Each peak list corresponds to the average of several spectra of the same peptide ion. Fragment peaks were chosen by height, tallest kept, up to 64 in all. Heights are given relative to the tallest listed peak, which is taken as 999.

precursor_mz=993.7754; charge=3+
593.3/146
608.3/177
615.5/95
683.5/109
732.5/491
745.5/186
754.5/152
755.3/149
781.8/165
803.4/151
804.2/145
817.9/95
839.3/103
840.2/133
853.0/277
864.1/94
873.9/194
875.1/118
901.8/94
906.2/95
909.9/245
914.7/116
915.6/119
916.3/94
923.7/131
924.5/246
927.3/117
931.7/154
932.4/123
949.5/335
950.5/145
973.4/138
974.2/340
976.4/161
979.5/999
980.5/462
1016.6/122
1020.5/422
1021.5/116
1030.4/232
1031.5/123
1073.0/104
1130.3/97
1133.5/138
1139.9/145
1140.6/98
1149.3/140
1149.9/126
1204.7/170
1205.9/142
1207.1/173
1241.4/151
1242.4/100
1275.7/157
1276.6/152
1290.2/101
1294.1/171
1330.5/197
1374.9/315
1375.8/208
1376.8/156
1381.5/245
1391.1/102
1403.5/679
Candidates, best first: {"(me2)-TRDS(ph)DEEDRDYDVAALANNLSQAFR": "55%", "(me2)-T(ph)RDSDEEDRDYDVAALANNLSQAFR": "35%", "(me2)-TRDSDEEDRDY(ph)DVAALANNLSQAFR": "5%"}
These differ only in where the modification sits.
What each peak is (first sequence):
- 1403.5: b24²⁺
- 1020.5: y9
- 949.5: y8
- 1374.9: y13
- 853.0: b13²⁺
- 1375.8: y13 isotope
- 745.5: y14²⁺
- 608.3: y5
- 1294.1: b22²⁺
- 1204.7: y11
- 1275.7: y12
- 931.7: b16-H3PO4²⁺
- 754.5: b12-H3PO4²⁺
- 1276.6: y12 isotope
- 803.4: b12²⁺
- 950.5: y8 isotope
- 1205.9: y11 isotope
- 1149.3: y20²⁺
- 1133.5: y10
- 1021.5: y9 isotope
- 1073.0: b18²⁺
- 1290.2: y22²⁺

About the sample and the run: Organism(s): Arabidopsis thaliana. MS/MS fragmentation: CID. Fragment tolerance: 0.5 m/z.